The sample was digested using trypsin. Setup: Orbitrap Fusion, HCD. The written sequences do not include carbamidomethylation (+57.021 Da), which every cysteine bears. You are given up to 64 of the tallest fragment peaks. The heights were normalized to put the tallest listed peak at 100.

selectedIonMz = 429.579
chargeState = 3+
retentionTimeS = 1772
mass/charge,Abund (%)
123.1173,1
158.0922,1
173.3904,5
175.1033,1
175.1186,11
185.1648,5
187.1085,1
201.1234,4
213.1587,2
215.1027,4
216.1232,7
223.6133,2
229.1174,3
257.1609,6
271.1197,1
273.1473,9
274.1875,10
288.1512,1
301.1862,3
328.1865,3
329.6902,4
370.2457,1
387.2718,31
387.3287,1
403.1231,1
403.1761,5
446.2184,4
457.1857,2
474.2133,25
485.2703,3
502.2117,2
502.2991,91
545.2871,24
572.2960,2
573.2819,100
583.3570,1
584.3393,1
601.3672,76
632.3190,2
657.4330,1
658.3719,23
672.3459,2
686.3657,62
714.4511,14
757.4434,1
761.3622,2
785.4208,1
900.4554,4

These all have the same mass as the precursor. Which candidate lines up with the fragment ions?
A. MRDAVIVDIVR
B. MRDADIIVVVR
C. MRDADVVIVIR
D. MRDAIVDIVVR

Answer: A, MRDAVIVDIVR. Tally of matched b and y ions: 13 for A, 5 for B, 6 for C and 8 for D.

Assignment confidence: very strong
What each peak is:
573.2819,b5
502.2991,y4
601.3672,y5
686.3657,b6
387.2718,y3
474.2133,b4
545.2871,a5
658.3719,a6
714.4511,y6
175.1186,y1
274.1875,y2
257.1609,y2-NH3
403.1761,b3
185.1648,int VI-CO
900.4554,b8
446.2184,a4
201.1234,int DI-CO
215.1027,int VD
328.1865,int IVD
229.1174,int DI
485.2703,y4-NH3
301.1862,y5^2
213.1587,int VI
457.1857,b4-NH3
583.3570,y5-H2O
584.3393,y5-NH3
187.1085,int VD-CO
271.1197,b2-NH3
158.0922,y1-NH3
370.2457,y3-NH3
288.1512,b2